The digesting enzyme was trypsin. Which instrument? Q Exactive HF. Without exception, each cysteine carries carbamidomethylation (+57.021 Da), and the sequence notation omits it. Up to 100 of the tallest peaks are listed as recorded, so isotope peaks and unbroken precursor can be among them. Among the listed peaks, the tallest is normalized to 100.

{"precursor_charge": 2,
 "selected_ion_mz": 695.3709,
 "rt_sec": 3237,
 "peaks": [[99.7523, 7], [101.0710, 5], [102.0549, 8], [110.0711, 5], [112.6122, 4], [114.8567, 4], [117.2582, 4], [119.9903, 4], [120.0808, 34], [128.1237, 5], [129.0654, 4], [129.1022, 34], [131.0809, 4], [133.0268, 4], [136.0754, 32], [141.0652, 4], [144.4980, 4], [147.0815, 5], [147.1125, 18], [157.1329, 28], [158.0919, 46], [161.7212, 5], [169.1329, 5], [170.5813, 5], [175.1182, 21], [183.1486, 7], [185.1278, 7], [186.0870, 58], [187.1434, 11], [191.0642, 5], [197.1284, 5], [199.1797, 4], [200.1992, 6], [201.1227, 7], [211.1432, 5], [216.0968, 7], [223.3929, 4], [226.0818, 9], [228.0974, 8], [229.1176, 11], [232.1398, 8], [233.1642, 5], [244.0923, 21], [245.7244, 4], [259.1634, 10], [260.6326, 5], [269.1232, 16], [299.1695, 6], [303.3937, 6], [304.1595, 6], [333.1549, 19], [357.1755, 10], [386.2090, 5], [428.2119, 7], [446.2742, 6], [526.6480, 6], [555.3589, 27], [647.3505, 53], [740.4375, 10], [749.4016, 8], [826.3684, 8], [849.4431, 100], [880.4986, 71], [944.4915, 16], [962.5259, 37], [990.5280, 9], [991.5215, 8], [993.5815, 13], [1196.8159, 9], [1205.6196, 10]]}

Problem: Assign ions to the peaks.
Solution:
y1: 175.12
y2: 304.16
y5: 647.35
y7: 849.44
y8: 962.53
y10: 1205.62
b2: 185.13
b3: 299.17
b4: 428.21
y1-NH3: 158.09
a2: 157.13
int(INE): 357.18
E immonium: 102.05
F immonium: 120.08

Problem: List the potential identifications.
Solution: AINELTTPVFER - 99%